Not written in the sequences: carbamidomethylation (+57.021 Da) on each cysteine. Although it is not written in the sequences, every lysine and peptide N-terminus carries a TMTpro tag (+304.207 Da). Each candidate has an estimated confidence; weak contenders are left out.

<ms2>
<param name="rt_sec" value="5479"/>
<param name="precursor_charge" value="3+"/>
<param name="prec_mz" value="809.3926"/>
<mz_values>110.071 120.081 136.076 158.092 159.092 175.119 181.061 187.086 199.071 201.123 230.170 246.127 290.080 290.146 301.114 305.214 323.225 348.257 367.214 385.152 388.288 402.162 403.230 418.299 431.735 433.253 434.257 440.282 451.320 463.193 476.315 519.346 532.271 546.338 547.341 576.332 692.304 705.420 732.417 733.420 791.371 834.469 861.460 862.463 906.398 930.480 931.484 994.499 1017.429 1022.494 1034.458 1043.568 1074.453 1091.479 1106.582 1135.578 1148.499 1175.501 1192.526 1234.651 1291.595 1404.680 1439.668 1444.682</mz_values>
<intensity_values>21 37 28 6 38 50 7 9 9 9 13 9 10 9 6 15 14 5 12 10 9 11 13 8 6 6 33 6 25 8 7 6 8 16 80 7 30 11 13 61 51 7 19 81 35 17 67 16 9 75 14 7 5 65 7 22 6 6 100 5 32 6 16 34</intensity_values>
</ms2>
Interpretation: EIWECLVTGQDVCELDR
Confidence: very strong, 99%
Modified residues: only the fixed ones | Molecular formula: C97[13C]7H165N25[15N]2O35S2 | Cleavages seen: 16 of 16 | Neutral mass: 2425.156 Da | Residues whose order the peaks leave open: none
Identified fragments: y1 at 175.119 | y2 at 290.146 | y3 at 403.230 | y4 at 532.271 | y5 at 692.304 | y6 at 791.371 | y7 at 906.398 | y8 at 1034.458 | y9 at 1091.479 | y10 at 1192.526 | y11 at 1291.595 | y12 at 1404.680 | b1 at 434.257 | b2 at 547.341 | b3 at 733.420 | b4 at 862.463 | b5 at 1022.494 | b6 at 1135.578 | b7 at 1234.651 | y1-NH3 at 158.092 | y8-NH3 at 1017.429 | y9-NH3 at 1074.453 | y10-NH3 at 1175.501 | a2 at 519.346 | a3 at 705.420 | a4 at 834.469 | a5 at 994.499 | VT internal at 201.123 | EC internal at 290.080 | GQD internal at 301.114 | TGQD internal at 402.162 | immonium W at 159.092 | tag ion at 305.214

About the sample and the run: Taxonomy: Rattus norvegicus. The sample: material: hippocampus; time: young adult (8 weeks old at start); tmt mix: ethanol gavage and water gavage rats; fraction: 19. The protein sample was treated with trypsin for digestion. Spectra from Q Exactive HF.